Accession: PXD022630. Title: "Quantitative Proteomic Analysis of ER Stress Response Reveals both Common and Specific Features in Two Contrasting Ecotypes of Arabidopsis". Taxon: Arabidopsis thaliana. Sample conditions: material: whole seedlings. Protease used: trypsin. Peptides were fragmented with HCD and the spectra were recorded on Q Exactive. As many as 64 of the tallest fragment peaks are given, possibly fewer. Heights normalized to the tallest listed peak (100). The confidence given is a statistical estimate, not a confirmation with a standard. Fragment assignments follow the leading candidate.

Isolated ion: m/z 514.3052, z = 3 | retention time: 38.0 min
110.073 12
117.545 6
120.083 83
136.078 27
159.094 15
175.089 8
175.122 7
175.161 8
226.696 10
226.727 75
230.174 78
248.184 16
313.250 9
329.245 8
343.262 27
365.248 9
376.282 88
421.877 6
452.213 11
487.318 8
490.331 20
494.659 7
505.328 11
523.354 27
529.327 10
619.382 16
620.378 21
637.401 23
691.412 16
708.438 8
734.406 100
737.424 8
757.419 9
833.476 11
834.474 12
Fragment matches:
734.406  b4
376.282  y1
120.083  immonium F
230.174  intact tag
523.354  y2
343.262  b1
637.401  y3
620.378  y3-NH3
490.331  b2
691.412  y4-NH3
619.382  b3
833.476  b5
708.438  y4
Likeliest peptide: (+229.16)-IFEDVANFK(+229.16) (secure, 99%)
Modified residues: a TMT 6/10/11-plex tag on the N-terminus and a TMT 6/10/11-plex tag on K9; Molecular formula: C67[13C]8H115N13[15N]2O19; Calculated monoisotopic mass: 1539.8703 Da; Mass error: +15.2 ppm; Explained intensity: 64%; Bonds covered: 8 of 8; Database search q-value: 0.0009; Precursor neutral mass: 1539.894 Da; Stretches of unproven order: none